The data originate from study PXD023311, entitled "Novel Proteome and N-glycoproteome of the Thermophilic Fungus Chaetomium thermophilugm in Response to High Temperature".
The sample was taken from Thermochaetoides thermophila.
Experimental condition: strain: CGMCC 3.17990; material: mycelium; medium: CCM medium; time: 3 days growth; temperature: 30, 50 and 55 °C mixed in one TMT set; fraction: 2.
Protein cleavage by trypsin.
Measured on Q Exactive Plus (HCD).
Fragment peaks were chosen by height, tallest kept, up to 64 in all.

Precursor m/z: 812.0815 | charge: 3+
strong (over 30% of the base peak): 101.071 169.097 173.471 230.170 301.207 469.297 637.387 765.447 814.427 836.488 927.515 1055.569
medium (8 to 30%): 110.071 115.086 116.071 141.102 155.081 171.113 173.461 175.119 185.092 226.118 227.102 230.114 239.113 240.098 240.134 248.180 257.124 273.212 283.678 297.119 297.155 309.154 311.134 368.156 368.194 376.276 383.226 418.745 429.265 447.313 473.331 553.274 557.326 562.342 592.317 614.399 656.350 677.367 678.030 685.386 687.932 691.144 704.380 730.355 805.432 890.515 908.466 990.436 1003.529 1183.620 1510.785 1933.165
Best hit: (+229.16)-QAQQELQQQQAQPAAQQGQP
Reliability: 85%
Competing matches: (+229.16)-AQQQELQQQQAQPAAQQGQP (5%)
Mods: a TMT 6/10/11-plex tag on the N-terminus; Elemental formula: C98[13C]4H165N32[15N]O36; Theoretical neutral mass: 2433.2200 Da; Mass error: +1.1 ppm; Backbone bonds with an ion: 9 of 19; Protein: ATP-dependent RNA helicase DHH1 (CTHT_0018310, G0S2S5); Residues: 468-487; Precursor neutral mass: 2433.223 Da; Order taken from the database: Q1-A2, Q9-A11, Q12-Q19
Fragment annotation (best match): b5 = 814.427, cleaved tag = 230.170, b6 = 927.515, b7 = 1055.569, Imm-Q = 101.071, b4 = 685.386, b3 = 557.326, y1 = 116.071, y2-H2O = 226.118, b8 = 1183.620, b11 = 1510.785, y2-NH3 = 227.102, b2 = 429.265